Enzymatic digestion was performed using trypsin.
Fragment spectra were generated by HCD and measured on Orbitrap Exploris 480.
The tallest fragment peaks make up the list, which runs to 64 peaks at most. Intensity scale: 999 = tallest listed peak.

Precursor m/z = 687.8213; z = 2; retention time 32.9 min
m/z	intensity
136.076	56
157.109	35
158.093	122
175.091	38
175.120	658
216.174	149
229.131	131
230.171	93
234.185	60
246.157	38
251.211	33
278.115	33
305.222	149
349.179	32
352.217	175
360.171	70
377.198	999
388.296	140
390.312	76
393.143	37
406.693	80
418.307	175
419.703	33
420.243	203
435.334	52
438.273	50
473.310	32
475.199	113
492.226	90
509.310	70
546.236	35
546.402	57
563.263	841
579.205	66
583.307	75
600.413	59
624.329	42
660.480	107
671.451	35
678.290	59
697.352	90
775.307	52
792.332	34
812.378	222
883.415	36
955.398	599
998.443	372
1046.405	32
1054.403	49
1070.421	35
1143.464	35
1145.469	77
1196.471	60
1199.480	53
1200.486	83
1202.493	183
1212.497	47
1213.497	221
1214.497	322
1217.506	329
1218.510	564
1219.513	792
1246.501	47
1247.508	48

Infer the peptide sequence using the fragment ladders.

The precursor at m/z 687.8213, charge 2+, has a neutral mass of 1373.628 Da.

Series: y; read from: C-terminus; start: water plus a proton (19.018):
y1 175.120: +156.102 = R
y2 246.157: +71.037 = A
y3 377.198: +131.041 = M
y4 492.226: +115.028 = D
y5 563.263: +71.037 = A
y6 678.290: +115.027 = D
y7 792.332: +114.042 = N
y8 955.398: +163.066 = Y
Last y -> MH+ (whole peptide): 419.24 = D with the terminal +304.21

Take a proton (1.007) as the start and read the b series from the N-terminus:
b1 420.243: +419.236 = D with the terminal +304.21
b2 583.307: +163.064 = Y
b3 697.352: +114.045 = N
b4 812.378: +115.026 = D
b5 883.415: +71.037 = A
b6 998.443: +115.028 = D
Going from the last b ion to the whole peptide (MH+ minus water): 358.18 = residues not identified by this step

Matched to (+304.21)-DYNDADMAR, 1373.621 Da calc.

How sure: 99%
Peak assignments: y1 at 175.120; y2 at 246.157; y3 at 377.198; y4 at 492.226; y5 at 563.263; y6 at 678.290; y7 at 792.332; y8 at 955.398; b1 at 420.243; b2 at 583.307; b3 at 697.352; b4 at 812.378; b5 at 883.415; b6 at 998.443; y1-H2O at 157.109; y1-NH3 at 158.093; y2-NH3 at 229.131; y3-NH3 at 360.171; y4-NH3 at 475.199; y5-NH3 at 546.236; y7-NH3 at 775.307; int YN at 278.115; int YND at 393.143; immonium Y at 136.076